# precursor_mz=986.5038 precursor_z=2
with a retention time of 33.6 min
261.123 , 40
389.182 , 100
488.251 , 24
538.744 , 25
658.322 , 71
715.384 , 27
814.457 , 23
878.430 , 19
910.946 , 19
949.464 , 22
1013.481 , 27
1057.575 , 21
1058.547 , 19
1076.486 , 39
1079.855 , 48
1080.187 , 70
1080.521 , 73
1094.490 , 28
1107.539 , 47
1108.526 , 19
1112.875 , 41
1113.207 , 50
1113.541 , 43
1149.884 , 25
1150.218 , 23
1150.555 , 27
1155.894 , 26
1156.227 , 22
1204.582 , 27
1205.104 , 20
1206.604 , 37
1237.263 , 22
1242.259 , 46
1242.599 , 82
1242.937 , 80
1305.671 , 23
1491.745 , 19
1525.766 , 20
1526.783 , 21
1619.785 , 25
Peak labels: 658.322 -> y6, 1058.547 -> y9 +TWL, 1525.766 -> y14, 261.123 -> y2-NH3, 1619.785 -> b15-H2O
First choice: AFVEPEAVATWLPPEGMK [60%]; alternatively something else [40%]

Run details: Source species: Myxococcus xanthus. Sample details: material: cells; treatment: biotin 100 µM and cephalexin 35 µg/ml; time: 4 h; medium: 1% CTT liquid medium; extract: streptavidin enrichment of biotinylated proteins, on-bead tryptic digest. Proteolysis was carried out with trypsin. Instrument = Orbitrap Exploris 480; fragmentation = HCD.